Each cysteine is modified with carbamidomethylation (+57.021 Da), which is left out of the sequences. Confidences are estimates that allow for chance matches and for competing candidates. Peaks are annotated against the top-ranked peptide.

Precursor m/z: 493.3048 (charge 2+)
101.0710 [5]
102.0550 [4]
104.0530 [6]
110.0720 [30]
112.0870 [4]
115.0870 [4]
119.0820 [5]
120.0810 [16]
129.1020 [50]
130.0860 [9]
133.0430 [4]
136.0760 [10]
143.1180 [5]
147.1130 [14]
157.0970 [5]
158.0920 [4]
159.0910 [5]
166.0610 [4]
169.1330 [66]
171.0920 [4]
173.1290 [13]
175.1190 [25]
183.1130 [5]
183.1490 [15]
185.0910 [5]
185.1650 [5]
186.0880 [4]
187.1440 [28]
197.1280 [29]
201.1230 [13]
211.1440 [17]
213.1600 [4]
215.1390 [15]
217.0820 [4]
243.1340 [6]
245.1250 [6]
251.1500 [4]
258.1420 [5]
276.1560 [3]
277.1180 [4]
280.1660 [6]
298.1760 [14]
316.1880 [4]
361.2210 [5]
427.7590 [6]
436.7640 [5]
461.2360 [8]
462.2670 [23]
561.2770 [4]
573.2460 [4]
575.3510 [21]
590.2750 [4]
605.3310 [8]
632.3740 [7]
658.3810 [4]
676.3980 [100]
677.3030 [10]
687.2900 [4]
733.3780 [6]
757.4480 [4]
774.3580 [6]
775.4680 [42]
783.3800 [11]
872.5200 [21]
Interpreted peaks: R-NH3 immonium at 112.0870, y1-NH3 at 158.0920, y1 at 175.1190, a2 at 183.1490, b2 at 211.1440, y2-NH3 at 245.1250, int PVT-H2O at 280.1660, int PVT at 298.1760, int TIT at 316.1880, y3 at 361.2210, y8-H2O(2+) at 427.7590, y8(2+) at 436.7640, y4 at 462.2670, y5 at 575.3510, y6 at 676.3980, y7 at 775.4680, y8 at 872.5200
First choice: IPVTITVSR
Reliability: 99%
PTMs: none | Formula: C44H80N12O13 | Precursor error: -1.8 ppm | Organism: Neurospora crassa | Residues the ladder does not order: V7-S8

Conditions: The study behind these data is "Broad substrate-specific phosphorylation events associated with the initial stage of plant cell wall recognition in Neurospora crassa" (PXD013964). Derived from Neurospora crassa. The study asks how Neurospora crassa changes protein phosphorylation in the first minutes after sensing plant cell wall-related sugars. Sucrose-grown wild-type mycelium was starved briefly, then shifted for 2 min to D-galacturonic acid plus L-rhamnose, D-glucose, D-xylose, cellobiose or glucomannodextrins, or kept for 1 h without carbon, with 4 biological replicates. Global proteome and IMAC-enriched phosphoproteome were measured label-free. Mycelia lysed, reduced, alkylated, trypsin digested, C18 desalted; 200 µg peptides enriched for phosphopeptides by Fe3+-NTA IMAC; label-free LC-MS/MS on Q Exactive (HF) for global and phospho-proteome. Sample conditions: strain: FGSC 2489; genotype: wild type; medium: Vogel's salts, pre-grown on 2% sucrose; treatment: glucomannodextrins; dose: 2 mM; time: 2 minute. The protease used was trypsin.